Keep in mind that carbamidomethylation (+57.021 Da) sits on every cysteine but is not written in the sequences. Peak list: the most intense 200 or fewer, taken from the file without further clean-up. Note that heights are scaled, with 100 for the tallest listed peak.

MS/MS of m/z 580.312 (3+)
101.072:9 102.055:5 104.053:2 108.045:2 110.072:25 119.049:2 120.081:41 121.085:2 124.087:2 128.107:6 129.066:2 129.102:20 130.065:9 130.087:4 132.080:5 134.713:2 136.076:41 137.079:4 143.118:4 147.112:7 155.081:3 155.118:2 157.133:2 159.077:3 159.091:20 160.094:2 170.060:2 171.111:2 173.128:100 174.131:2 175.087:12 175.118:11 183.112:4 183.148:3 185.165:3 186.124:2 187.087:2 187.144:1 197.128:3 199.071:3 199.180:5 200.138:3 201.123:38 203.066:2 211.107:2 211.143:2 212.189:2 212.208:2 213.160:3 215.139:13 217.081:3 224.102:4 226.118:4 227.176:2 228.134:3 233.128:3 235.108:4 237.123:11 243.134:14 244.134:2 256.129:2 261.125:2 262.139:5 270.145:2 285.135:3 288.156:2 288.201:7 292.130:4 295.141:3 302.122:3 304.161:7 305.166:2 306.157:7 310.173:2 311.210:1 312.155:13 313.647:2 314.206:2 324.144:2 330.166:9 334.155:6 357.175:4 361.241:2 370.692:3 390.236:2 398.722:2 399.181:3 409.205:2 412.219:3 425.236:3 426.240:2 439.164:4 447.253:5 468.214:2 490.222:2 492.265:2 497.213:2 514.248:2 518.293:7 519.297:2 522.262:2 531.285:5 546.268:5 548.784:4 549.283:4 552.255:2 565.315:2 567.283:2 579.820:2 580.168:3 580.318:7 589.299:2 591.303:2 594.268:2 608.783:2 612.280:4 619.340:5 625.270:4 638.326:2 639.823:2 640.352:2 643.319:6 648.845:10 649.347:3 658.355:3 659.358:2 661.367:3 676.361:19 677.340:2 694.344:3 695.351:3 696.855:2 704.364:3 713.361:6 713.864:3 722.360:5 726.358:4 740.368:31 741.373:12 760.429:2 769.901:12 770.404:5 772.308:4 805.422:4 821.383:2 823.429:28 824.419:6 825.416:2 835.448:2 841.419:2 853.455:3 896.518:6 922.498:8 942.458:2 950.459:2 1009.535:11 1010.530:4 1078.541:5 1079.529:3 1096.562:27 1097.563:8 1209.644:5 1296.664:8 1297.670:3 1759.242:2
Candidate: TVLESISSVFGTAGKDK (confidence 99%)
Cleavages seen: 15 of 16 | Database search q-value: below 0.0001 | Protein: 24-hydroxycholesterol 7-alpha-hydroxylase (Cyp39a1, Q9JKJ9) | Observed mass: 1737.914 Da
Explained peaks: 173.128 -> a2; 120.081 -> imm F; 201.123 -> b2; 823.429 -> y8; 1096.562 -> y11; 129.102 -> y1-H2O; 676.361 -> y7; 243.134 -> LE internal; 215.139 -> LE-CO internal; 312.155 -> LES-H2O internal; 769.901 -> y15++; 1009.535 -> y10; 648.845 -> y13++; 330.166 -> LES internal; 101.072 -> AG-CO internal; 1097.563 -> y11 13C; 922.498 -> y9; 1296.664 -> y13; 518.293 -> y5; 147.112 -> y1; 713.361 -> y14++; 262.139 -> y2; 619.340 -> y6; 447.253 -> y4; 102.055 -> imm E; 1078.541 -> y11-H2O; 770.404 -> y15++ 13C; 1209.644 -> y12; 805.422 -> y8-H2O; 183.112 -> b2-H2O; 130.087 -> y1-NH3; 1010.530 -> y10 13C; 548.784 -> y11++; 549.283 -> y11++ 13C; 159.077 -> GT internal; 412.219 -> y8++; 713.864 -> y14++ 13C; 649.347 -> y13++ 13C; 185.165 -> VL-CO internal; 1297.670 -> y13 13C; 704.364 -> y14-H2O++; 199.071 -> ES-H2O internal; 213.160 -> VL internal; 1079.529 -> y11-NH3; 425.236 -> b4-H2O; 658.355 -> y7-H2O; 217.081 -> ES internal; 288.156 -> SIS internal; 314.206 -> b3; 129.066 -> AG internal; 186.124 -> GK internal; 270.145 -> SIS-H2O internal; 310.173 -> y6++; 121.085 -> imm F 13C; 390.236 -> y3; 174.131 -> a2 13C; 659.358 -> y7-H2O 13C; 519.297 -> y5 13C

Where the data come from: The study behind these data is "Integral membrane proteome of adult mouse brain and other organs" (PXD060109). Species: Mus musculus. Membrane preparations extracted with 100 mM Na2CO3 pH 11, pellets solubilized in ComplexioLyte91, short SDS-PAGE, in-gel tryptic digestion; nanoLC C18 reversed-phase, LTQ Orbitrap XL (also Q Exactive HF-X), label-free quantification. Experimental condition: genotype: wild type; material: lung; extract: integral membrane fraction (carbonate-extracted); time: adult. Protease for the digest: trypsin.